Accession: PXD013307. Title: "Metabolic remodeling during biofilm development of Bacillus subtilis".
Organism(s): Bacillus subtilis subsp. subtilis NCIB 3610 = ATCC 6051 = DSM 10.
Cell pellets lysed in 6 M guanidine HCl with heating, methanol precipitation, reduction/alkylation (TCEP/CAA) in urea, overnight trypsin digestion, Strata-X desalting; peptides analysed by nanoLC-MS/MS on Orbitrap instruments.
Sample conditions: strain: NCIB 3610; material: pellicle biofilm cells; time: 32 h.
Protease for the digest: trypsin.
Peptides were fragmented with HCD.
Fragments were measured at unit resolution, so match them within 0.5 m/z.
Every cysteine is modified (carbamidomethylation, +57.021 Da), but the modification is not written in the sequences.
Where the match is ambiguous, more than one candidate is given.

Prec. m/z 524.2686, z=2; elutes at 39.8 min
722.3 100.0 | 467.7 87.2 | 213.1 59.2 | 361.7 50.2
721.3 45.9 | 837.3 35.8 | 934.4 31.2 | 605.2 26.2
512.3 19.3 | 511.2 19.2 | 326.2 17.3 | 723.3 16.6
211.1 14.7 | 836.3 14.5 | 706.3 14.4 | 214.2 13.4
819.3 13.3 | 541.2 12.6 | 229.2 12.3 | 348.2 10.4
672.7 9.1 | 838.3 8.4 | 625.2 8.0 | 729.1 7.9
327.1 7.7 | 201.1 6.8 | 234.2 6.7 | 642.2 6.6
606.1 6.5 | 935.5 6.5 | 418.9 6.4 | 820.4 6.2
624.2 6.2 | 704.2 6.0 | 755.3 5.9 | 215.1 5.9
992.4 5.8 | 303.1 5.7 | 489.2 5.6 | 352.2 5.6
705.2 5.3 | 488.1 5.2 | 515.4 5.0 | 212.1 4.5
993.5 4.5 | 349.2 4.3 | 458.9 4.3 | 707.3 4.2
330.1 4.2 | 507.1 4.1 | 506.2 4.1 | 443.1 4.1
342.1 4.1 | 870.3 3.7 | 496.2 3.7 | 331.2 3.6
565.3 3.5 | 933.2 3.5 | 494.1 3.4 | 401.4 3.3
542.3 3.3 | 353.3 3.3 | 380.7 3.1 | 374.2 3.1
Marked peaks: 605.2 = y4; 706.3 = y5; 819.3 = y6; 934.4 = y7; 467.7 = y7^2; 229.2 = b2; 342.1 = b3; 443.1 = b4; 211.1 = b2-18; 201.1 = a2; 512.3 = a5; 606.1 = y4 M+1; 707.3 = y5 M+1; 820.4 = y6 M+1; 935.5 = y7 M+1
Candidate sequences:
1. LDITPM(+15.99)WR (95%)
Modifications: oxidation on M6; Monoisotopic mass: 1046.5219 Da; Share of listed intensity explained: 30%; Bonds covered: 4 of 7; Measured neutral mass: 1046.523 Da